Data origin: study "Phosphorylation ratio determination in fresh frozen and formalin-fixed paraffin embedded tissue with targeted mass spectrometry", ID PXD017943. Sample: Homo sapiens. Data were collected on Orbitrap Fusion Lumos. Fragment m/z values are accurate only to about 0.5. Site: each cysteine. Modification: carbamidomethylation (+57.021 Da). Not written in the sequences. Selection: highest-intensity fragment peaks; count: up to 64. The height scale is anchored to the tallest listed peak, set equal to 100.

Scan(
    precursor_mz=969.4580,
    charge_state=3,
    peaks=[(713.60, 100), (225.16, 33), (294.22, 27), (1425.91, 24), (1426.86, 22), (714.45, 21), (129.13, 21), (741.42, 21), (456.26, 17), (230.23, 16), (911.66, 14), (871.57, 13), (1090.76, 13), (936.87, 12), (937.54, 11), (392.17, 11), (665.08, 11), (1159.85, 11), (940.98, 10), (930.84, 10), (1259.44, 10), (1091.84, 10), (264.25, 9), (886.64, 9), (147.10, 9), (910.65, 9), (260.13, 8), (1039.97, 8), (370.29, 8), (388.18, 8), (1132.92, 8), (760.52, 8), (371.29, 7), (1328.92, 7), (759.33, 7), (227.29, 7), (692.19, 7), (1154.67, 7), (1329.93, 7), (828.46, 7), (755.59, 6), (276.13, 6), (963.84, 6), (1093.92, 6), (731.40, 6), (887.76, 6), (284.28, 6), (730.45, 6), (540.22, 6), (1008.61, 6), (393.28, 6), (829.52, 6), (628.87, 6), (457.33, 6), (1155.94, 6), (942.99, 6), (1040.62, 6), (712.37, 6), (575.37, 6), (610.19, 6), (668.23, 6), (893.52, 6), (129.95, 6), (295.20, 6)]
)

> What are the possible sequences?
SHS(+79.97)PTHTPTPETKPPTEDELQQQIK
Probability correct: 95%
Also possible: none in contention

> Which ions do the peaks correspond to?
y12++: 713.60
b2+: 225.16
b3-H3PO4+: 294.22
y12+: 1425.91
y12+ isotope: 1426.86
y1-H2O+: 129.13
y19++: 1090.76
parent-H3PO4+++: 936.87
b3+: 392.17
y11++: 665.08
y16++: 940.98
y7+: 886.64
y1+: 147.10
y2+: 260.13
y18++: 1039.97
y3-H2O+: 370.29
y3+: 388.18
y11+: 1328.92
b11-H3PO4+: 1154.67
y11+ isotope: 1329.93
b7+: 828.46
y7+ isotope: 887.76
b7-H3PO4+: 730.45

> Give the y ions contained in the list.
y1, y2, y3, y7, y11, y12, y16, y18 and y19.